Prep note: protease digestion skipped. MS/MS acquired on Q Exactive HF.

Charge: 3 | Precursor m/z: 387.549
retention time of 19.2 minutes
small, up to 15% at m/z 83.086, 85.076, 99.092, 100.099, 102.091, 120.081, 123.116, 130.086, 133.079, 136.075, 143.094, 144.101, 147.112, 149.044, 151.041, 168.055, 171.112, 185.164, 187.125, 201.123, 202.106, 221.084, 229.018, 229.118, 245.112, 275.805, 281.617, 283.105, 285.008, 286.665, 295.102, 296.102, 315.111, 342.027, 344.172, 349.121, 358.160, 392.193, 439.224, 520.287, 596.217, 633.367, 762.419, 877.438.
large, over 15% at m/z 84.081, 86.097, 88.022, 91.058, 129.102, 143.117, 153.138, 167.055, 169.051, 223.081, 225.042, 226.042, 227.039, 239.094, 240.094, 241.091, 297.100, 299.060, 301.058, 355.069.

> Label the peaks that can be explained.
{"y(1)+ +K": 147.112, "y(3)+ +NM": 392.193, "y(4)+ +K": 520.287, "y(5)+ +L": 633.367, "y(6)+ +E": 762.419, "y(7)+ +D": 877.438, "y(7)++": 439.224, "b(2)+ +AV": 171.112, "y(1)-H2O+": 129.102, "y(1)-NH3+": 130.086, "a(2)+": 143.117, "imm(K-NH3)": 84.081, "imm(L/I)": 86.097}

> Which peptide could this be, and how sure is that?
AVLDELKNMK [0.99]

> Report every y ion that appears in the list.
y1, y3, y4, y5, y6 and y7.